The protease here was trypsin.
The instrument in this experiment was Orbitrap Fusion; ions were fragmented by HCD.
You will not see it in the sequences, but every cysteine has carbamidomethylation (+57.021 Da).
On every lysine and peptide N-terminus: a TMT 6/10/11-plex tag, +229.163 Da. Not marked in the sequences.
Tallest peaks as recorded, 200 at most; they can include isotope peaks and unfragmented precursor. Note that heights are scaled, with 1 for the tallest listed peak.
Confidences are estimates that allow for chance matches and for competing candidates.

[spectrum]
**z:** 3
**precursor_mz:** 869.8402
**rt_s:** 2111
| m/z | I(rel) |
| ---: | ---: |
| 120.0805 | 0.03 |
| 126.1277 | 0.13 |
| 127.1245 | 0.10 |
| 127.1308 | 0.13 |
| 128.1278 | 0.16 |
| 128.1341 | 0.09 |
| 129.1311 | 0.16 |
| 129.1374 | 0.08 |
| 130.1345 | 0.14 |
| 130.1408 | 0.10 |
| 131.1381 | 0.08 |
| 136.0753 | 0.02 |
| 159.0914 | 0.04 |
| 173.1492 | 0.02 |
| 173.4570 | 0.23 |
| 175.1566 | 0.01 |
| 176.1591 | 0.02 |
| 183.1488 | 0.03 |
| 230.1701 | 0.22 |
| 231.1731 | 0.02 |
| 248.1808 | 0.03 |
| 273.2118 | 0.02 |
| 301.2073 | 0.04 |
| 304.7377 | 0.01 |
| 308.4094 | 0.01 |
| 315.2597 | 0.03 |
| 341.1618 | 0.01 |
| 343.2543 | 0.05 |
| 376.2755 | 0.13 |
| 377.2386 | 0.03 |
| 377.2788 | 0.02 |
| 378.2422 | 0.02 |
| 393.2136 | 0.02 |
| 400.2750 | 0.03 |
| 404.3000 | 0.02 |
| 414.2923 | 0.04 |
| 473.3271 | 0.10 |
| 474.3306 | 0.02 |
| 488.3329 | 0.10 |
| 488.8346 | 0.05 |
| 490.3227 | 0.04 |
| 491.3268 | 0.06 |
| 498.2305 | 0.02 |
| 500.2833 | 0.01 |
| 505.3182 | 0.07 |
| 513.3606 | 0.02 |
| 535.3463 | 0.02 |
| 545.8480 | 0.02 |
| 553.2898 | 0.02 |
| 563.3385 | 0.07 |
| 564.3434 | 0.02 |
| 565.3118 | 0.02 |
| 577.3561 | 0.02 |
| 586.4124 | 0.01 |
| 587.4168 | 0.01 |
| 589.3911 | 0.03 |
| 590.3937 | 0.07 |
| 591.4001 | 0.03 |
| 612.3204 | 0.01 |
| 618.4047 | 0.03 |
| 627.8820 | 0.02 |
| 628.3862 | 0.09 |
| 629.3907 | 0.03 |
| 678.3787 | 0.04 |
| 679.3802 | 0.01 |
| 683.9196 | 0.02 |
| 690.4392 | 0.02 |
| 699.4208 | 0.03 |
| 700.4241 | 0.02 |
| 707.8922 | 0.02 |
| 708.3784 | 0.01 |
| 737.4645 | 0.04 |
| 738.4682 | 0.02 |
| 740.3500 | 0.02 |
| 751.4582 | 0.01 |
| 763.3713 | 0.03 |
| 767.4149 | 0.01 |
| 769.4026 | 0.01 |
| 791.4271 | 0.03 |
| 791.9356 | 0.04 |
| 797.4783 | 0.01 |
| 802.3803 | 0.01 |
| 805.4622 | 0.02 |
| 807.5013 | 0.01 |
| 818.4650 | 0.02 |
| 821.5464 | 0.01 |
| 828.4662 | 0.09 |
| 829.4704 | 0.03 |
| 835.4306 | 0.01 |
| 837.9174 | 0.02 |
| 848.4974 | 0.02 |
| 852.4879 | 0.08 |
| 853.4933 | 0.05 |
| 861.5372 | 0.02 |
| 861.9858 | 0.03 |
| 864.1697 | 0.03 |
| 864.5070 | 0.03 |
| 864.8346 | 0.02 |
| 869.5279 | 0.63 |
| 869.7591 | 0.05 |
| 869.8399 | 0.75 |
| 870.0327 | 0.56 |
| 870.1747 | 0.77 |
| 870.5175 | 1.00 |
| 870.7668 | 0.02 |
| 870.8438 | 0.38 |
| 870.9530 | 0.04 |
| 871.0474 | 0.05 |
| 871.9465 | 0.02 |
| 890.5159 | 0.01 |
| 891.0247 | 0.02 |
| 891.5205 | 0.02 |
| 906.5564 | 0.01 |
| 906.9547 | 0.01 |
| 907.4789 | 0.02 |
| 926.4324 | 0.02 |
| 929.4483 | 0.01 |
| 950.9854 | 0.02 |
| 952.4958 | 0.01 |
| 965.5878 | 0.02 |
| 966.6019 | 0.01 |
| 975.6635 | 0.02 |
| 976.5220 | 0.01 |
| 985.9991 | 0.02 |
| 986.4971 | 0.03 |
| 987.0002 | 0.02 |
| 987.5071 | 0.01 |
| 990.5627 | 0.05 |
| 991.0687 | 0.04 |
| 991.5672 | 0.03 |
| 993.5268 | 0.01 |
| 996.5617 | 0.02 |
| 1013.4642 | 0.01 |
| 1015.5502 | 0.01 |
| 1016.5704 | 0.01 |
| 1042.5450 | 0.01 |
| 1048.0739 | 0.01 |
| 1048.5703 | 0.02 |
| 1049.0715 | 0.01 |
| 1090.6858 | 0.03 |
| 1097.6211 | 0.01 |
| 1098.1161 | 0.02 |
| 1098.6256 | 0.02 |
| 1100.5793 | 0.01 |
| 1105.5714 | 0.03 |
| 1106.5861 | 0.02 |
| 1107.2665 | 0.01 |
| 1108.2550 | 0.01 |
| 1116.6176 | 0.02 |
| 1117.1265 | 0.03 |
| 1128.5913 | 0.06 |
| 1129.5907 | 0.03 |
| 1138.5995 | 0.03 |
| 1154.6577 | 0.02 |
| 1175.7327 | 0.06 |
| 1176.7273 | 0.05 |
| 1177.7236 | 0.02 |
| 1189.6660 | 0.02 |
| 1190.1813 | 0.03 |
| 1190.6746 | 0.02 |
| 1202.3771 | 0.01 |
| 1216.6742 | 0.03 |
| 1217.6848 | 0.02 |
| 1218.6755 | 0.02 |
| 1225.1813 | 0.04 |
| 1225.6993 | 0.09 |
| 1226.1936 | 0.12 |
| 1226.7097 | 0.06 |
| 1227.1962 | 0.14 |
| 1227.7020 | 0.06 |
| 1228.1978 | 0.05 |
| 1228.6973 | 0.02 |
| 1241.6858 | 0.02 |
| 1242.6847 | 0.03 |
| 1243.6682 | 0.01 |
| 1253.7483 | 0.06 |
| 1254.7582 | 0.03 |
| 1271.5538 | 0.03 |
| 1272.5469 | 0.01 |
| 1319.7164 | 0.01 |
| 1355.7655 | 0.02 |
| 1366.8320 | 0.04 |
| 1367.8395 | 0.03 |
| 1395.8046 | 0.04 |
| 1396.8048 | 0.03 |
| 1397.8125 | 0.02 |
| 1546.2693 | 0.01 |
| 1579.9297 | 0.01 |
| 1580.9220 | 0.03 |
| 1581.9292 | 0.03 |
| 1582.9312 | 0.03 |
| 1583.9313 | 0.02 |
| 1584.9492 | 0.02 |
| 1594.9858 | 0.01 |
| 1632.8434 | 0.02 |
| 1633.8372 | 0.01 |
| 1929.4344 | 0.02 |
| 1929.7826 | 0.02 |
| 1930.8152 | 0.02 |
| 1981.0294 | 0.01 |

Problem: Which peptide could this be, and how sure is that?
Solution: AIVDAEWNILYDKLEK (confidence 0.99)

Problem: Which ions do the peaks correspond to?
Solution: {"376.2755": "y1", "505.3182": "y2", "618.4047": "y3", "975.6635": "y4", "488.3329": "y4++", "1090.6858": "y5", "545.8480": "y5++", "1253.7483": "y6", "1366.8320": "y7", "683.9196": "y7++", "797.4783": "y9++", "890.5159": "y10++", "990.5627": "y12++", "1048.0739": "y13++", "1097.6211": "y14++", "301.2073": "b1", "414.2923": "b2", "513.3606": "b3", "628.3862": "b4", "699.4208": "b5", "828.4662": "b6", "1128.5913": "b8", "1632.8434": "b12", "1116.6176": "b15++", "273.2118": "a1", "864.1697": "prec-NH3+++", "869.8399": "prec+++", "136.0753": "Imm-Y", "159.0914": "Imm-W", "230.1701": "cleaved tag", "126.1277": "tag reporter", "127.1245": "tag reporter", "127.1308": "tag reporter", "128.1278": "tag reporter", "128.1341": "tag reporter", "129.1311": "tag reporter", "129.1374": "tag reporter", "130.1345": "tag reporter", "130.1408": "tag reporter", "131.1381": "tag reporter", "231.1731": "cleaved tag M+1", "377.2788": "y1 M+1", "488.8346": "y4++ M+1", "629.3907": "b4 M+1", "700.4241": "b5 M+1", "829.4704": "b6 M+1", "864.5070": "prec-NH3+++ M+1", "864.8346": "prec-NH3+++ M+2", "870.1747": "prec+++ M+1", "891.0247": "y10++ M+1", "891.5205": "y10++ M+2", "991.0687": "y12++ M+1", "991.5672": "y12++ M+2", "1048.5703": "y13++ M+1", "1049.0715": "y13++ M+2", "1098.1161": "y14++ M+1", "1098.6256": "y14++ M+2", "1117.1265": "b15++ M+1", "1129.5907": "b8 M+1", "1254.7582": "y6 M+1", "1367.8395": "y7 M+1", "1633.8372": "b12 M+1"}

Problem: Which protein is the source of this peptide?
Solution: T-complex protein 1 subunit eta (CCT7, Q99832), residues 265 to 280.